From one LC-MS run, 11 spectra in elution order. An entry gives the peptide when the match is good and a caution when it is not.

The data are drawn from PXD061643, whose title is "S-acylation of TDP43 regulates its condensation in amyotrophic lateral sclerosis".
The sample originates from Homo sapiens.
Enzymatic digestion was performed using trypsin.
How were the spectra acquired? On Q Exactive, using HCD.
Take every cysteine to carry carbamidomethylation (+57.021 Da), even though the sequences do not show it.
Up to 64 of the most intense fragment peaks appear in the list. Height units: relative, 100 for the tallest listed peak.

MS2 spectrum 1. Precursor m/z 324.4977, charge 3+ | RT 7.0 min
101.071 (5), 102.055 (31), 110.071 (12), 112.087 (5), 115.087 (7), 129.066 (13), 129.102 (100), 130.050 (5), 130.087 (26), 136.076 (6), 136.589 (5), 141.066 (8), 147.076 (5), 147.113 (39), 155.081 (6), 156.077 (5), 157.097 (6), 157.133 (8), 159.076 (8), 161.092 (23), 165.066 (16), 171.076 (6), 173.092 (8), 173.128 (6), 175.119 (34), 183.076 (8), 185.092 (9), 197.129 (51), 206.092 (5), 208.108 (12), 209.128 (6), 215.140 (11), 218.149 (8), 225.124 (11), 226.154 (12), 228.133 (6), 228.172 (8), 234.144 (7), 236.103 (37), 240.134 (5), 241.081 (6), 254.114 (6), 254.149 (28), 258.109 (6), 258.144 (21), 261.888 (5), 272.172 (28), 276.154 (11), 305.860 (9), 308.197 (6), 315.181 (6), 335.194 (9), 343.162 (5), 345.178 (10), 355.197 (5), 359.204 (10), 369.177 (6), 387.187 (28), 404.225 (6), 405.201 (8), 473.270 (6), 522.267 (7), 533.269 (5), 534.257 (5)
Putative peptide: KPEEESPR
Conf.: high
Not ruled out: none
What each peak is: 175.119 [y1], 272.172 [y2], 136.589 [y2++], 359.204 [y3], 226.154 [b2], 355.197 [b3], 209.128 [b2-NH3], 102.055 [immonium E], 112.087 [immonium R-NH3]

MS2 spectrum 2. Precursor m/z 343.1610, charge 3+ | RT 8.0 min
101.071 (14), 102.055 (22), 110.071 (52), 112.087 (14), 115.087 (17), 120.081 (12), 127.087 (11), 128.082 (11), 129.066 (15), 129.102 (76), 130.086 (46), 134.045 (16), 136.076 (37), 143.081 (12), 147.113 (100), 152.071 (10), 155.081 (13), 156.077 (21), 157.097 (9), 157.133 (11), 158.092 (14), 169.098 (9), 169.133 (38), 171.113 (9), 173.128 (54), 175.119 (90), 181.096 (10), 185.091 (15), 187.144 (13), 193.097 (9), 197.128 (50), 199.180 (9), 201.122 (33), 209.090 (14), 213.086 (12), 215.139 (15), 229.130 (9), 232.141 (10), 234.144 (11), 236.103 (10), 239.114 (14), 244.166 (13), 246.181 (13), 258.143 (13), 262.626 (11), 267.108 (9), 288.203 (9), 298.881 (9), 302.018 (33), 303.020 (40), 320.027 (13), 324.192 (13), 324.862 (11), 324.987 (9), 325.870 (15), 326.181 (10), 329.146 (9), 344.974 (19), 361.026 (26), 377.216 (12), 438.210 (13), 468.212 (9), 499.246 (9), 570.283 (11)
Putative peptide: QELDEHEK
Conf.: moderate
Not ruled out: none
What each peak is: 147.113 [y1], 329.146 [y5++], 129.102 [y1-H2O], 130.086 [y1-NH3], 258.143 [y2-H2O], 262.626 [y4-H2O++], 468.212 [b4-H2O], 101.071 [a1], 102.055 [immonium E], 110.071 [immonium H]

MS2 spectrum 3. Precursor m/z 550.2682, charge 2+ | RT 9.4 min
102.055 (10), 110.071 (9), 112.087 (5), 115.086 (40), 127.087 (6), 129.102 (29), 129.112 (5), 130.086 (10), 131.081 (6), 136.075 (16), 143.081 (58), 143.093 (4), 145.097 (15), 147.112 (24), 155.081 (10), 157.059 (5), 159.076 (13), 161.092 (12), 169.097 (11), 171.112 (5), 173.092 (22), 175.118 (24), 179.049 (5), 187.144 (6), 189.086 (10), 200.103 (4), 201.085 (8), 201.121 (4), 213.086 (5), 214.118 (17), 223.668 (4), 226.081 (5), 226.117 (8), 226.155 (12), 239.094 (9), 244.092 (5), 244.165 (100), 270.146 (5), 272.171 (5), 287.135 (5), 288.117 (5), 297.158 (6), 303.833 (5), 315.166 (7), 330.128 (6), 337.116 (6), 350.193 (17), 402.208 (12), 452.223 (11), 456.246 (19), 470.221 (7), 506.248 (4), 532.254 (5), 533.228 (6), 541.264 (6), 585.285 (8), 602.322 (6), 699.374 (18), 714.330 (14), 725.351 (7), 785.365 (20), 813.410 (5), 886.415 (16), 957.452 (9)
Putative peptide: AAATAEEPDPK
Conf.: very high
Not ruled out: none
What each peak is: 147.112 [y1], 244.165 [y2], 456.246 [y4], 585.285 [y5], 714.330 [y6], 785.365 [y7], 886.415 [y8], 957.452 [y9], 143.081 [b2], 214.118 [b3], 315.166 [b4], 129.102 [y1-H2O], 130.086 [y1-NH3], 226.155 [y2-H2O], 470.221 [y9-H2O++], 297.158 [b4-H2O], 115.086 [a2], 541.264 [parent-H2O++], 145.097 [int. AT-CO], 155.081 [int. AT-H2O], 173.092 [int. AT], 201.085 [int. AE], 213.086 [int. PD], 330.128 [int. AEE], 102.055 [immonium E]

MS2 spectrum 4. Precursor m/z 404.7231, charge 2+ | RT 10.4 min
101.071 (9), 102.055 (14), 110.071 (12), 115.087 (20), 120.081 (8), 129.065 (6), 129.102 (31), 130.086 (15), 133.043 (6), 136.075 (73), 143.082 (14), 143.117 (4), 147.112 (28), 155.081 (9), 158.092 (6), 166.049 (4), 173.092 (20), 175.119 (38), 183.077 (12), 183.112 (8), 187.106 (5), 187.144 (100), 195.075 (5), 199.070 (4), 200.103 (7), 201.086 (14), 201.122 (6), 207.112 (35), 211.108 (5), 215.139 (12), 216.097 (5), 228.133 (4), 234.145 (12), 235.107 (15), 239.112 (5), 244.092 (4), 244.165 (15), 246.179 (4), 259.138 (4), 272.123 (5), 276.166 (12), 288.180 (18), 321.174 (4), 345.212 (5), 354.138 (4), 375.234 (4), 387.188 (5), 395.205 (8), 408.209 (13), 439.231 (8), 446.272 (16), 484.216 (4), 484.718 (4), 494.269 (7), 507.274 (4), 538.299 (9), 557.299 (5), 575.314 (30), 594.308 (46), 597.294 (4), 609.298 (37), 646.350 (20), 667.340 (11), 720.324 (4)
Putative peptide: TISVSSSK
Conf.: very high
Not ruled out: none
What each peak is: 147.112 [y1], 234.145 [y2], 321.174 [y3], 408.209 [y4], 507.274 [y5], 594.308 [y6], 215.139 [b2], 129.102 [y1-H2O], 130.086 [y1-NH3], 187.144 [a2]

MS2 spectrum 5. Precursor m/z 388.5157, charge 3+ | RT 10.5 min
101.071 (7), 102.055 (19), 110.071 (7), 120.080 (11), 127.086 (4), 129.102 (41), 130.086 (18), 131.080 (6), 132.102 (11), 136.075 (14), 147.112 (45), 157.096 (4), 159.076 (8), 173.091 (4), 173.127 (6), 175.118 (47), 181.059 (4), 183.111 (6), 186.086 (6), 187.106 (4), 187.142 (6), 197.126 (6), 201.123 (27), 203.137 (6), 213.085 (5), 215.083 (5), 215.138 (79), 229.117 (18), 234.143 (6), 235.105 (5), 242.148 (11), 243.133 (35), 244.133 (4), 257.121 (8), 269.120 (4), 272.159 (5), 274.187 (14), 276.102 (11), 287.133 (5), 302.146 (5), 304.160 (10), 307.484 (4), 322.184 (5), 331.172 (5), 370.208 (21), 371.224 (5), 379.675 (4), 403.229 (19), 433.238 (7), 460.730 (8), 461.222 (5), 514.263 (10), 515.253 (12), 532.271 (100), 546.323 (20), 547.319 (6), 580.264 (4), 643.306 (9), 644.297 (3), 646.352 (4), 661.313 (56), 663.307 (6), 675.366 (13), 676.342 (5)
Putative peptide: ENPDKEEFR
Conf.: moderate
Not ruled out: none
What each peak is: 175.118 [y1], 322.184 [y2], 580.264 [y4], 460.730 [y7++], 102.055 [a1], 120.080 [immonium F]

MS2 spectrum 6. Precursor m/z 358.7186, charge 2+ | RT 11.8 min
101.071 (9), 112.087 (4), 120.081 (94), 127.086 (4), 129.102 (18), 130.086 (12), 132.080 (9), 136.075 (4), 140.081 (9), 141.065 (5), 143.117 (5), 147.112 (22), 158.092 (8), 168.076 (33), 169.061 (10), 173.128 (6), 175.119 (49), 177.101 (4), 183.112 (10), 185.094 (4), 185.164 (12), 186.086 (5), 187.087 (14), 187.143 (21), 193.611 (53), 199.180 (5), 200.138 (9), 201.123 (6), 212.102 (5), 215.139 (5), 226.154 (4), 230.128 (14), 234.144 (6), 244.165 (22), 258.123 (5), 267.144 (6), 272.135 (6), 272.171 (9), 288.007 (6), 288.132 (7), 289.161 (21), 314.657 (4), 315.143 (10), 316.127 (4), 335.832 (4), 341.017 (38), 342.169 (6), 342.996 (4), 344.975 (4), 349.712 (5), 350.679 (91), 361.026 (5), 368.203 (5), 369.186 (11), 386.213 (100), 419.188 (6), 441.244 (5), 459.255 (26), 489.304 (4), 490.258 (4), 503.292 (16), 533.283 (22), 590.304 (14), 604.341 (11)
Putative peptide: QVAALSK
Conf.: high
Not ruled out: none
What each peak is: 147.112 [y1], 234.144 [y2], 489.304 [y5], 129.102 [y1-H2O], 130.086 [y1-NH3], 201.123 [y4-NH3++], 101.071 [a1], 200.138 [a2], 349.712 [parent-H2O++]

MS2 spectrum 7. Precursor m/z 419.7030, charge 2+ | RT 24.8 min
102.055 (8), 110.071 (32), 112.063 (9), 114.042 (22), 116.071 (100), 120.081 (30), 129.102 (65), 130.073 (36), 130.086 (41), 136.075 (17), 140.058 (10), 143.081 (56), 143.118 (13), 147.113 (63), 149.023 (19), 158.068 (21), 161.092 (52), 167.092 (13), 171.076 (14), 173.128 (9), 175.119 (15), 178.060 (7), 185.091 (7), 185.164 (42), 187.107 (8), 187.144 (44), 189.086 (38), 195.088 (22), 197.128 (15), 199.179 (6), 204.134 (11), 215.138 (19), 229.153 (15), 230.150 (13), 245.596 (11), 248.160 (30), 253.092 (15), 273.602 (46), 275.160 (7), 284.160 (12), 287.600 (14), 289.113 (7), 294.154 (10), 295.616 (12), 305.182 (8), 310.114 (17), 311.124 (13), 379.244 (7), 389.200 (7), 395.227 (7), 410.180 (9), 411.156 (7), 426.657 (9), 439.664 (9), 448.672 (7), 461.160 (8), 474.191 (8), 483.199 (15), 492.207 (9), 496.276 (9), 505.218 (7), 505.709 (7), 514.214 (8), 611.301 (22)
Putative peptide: unidentified

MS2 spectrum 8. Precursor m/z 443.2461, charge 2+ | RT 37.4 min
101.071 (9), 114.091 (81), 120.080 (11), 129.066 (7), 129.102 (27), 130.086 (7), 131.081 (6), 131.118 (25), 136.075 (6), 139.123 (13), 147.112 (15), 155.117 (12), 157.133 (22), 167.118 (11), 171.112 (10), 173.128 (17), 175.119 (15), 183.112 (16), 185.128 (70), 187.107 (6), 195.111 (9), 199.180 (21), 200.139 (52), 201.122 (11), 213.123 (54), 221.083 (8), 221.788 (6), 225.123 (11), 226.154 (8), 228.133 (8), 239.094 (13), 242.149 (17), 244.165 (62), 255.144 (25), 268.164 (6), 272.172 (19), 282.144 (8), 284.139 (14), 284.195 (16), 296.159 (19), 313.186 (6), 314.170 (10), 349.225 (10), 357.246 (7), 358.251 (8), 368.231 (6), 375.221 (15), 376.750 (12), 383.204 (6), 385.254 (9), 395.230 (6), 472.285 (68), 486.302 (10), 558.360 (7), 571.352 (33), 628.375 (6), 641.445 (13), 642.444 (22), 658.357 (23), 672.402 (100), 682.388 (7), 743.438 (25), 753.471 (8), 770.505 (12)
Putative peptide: INPWVEK
Conf.: low
Not ruled out: GLDNKNPK [very low]
What each peak is (best match): 147.112 [y1], 375.221 [y3], 658.357 [y5], 228.133 [b2], 129.102 [y1-H2O], 130.086 [y1-NH3], 200.139 [a2]

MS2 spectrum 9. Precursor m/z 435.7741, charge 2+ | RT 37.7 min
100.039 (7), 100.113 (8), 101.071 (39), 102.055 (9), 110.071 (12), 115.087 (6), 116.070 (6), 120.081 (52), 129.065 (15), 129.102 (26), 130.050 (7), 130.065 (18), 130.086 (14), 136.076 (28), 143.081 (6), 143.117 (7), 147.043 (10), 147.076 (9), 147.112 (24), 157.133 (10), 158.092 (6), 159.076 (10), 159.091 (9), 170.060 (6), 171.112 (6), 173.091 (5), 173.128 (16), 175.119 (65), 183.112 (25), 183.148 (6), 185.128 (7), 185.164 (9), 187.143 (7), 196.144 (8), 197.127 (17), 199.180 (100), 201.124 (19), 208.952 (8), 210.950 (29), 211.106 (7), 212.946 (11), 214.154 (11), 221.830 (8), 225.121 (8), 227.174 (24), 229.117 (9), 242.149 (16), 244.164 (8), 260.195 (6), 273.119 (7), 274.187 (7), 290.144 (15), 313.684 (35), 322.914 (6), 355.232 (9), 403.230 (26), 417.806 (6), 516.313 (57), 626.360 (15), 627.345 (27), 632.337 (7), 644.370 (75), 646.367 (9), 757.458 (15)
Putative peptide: LLQIIDR
Conf.: high
Not ruled out: none
What each peak is: 175.119 [y1], 290.144 [y2], 403.230 [y3], 516.313 [y4], 644.370 [y5], 757.458 [y6], 227.174 [b2], 355.232 [b3], 158.092 [y1-NH3], 273.119 [y2-NH3], 626.360 [y5-H2O], 627.345 [y5-NH3], 313.684 [y5-H2O++], 199.180 [a2], 201.124 [int. ID-CO], 214.154 [int. LQ-CO], 229.117 [int. ID], 242.149 [int. LQ], 101.071 [immonium Q]

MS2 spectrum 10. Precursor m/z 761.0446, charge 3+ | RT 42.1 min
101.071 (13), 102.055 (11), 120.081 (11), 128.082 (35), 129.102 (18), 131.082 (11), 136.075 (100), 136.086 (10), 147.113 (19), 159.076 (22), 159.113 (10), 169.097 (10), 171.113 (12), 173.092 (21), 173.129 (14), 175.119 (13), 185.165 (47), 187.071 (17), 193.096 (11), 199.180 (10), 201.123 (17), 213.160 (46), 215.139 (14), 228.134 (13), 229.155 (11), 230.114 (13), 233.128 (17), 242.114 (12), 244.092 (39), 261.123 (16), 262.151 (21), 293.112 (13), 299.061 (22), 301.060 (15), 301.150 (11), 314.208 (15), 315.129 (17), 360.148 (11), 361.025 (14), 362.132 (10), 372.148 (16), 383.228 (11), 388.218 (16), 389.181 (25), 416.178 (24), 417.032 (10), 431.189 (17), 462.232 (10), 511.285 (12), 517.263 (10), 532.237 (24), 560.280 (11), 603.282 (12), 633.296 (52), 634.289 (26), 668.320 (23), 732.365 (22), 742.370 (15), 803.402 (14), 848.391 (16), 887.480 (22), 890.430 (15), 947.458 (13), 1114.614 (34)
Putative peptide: unknown

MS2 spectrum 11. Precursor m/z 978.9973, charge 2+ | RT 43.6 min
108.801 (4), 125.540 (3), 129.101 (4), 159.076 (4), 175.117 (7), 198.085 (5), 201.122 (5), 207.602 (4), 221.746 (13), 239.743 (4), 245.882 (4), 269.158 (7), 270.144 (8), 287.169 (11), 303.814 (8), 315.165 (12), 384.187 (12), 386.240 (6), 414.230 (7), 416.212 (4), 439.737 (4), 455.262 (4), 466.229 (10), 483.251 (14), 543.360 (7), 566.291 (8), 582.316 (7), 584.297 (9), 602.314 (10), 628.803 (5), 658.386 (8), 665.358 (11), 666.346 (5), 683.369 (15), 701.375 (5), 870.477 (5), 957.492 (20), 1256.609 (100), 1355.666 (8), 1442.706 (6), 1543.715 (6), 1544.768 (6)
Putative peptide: GTGVVTSVPSDSPDDIAALR
Conf.: very high
Not ruled out: none
What each peak is: 175.117 [y1], 543.360 [y5], 658.386 [y6], 870.477 [y8], 957.492 [y9], 1256.609 [y12], 628.803 [y12++], 1355.666 [y13], 1442.706 [y14], 159.076 [b2], 315.165 [b4], 414.230 [b5], 602.314 [b7], 701.375 [b8], 198.085 [b3-H2O], 584.297 [b7-H2O], 683.369 [b8-H2O], 287.169 [a4], 386.240 [a5], 201.122 [int. VT]